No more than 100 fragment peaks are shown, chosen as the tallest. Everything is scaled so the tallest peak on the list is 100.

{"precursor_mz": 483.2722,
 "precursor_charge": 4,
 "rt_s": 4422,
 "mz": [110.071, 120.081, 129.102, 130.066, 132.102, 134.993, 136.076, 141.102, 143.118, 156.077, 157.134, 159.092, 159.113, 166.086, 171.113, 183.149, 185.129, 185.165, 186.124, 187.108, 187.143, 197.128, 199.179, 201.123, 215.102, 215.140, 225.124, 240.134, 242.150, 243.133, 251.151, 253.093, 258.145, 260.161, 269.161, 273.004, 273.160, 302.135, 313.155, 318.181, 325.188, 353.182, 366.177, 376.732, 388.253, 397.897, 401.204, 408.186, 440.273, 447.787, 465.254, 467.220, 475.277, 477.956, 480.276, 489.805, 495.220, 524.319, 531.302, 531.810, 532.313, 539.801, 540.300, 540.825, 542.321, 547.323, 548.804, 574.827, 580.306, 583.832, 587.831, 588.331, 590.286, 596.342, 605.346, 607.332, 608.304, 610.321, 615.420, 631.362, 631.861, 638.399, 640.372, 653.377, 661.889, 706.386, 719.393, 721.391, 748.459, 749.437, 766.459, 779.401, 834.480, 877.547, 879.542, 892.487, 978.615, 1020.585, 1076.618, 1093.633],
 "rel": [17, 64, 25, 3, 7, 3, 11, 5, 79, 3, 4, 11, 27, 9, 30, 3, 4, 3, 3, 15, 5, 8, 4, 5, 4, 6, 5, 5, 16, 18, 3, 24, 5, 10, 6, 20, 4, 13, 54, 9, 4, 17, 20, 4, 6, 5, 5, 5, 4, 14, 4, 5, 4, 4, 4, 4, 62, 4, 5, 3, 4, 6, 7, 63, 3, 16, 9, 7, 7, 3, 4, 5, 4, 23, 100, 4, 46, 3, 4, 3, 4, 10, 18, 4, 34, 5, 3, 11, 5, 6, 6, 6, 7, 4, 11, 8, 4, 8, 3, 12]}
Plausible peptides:
#1 DHLEILEWTLRVRHI	very high, 99%
Mods: none | Precursor error: +0.6 ppm | Intensity explained: 37% | Bond coverage: 9 of 14 | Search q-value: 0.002 | Organism: Homo sapiens | Precursor neutral mass: 1929.060 Da
Peak annotations:
132.10	y1
269.16	y2
447.79	y7^2+
540.83	y8^2+
605.35	y9^2+
661.89	y10^2+
253.09	b2
366.18	b3
495.22	b4
608.30	b5
721.39	b6
251.15	y2-H2O
532.31	y8-NH3^2+
596.34	y9-H2O^2+
653.38	y10-NH3^2+
580.31	a5
110.07	H immonium
159.09	W immonium

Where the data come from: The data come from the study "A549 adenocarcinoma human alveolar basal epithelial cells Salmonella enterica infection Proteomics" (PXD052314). Organisms in this study: Escherichia coli and Homo sapiens. Experimental condition: strain: A549; material: cells. Enzyme field: none; sample not digested. Spectra were recorded on Orbitrap Exploris 480 using HCD fragmentation.